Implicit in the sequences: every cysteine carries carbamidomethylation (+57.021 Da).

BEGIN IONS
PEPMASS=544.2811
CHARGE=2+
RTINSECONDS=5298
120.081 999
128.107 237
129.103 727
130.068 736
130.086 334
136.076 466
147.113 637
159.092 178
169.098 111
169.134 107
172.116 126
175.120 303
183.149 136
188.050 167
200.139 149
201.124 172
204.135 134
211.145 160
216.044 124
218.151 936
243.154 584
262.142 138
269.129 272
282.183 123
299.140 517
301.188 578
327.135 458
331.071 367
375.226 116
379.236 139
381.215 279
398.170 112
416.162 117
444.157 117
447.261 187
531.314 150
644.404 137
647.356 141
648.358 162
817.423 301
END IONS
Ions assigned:
m/z 120.081: immonium F
m/z 129.103: y1-H2O
m/z 130.086: y1-NH3
m/z 147.113: y1
m/z 204.135: y2
m/z 243.154: a2
m/z 301.188: y3
m/z 817.423: y8
Putative peptide: [+26.0157]-IMGPNFTPGK
Probability: 40%
Measured neutral mass: 1086.548 Da

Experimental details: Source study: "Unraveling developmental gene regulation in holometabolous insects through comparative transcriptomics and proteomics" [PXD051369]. The biological source of the sample is Bombyx mori. Recorded for this sample: material: whole animal; time: pupa, day 3 post-pupation; stage: pupa. For digestion, trypsin was used. Acquisition details: instrument Orbitrap Exploris 480, fragmentation HCD.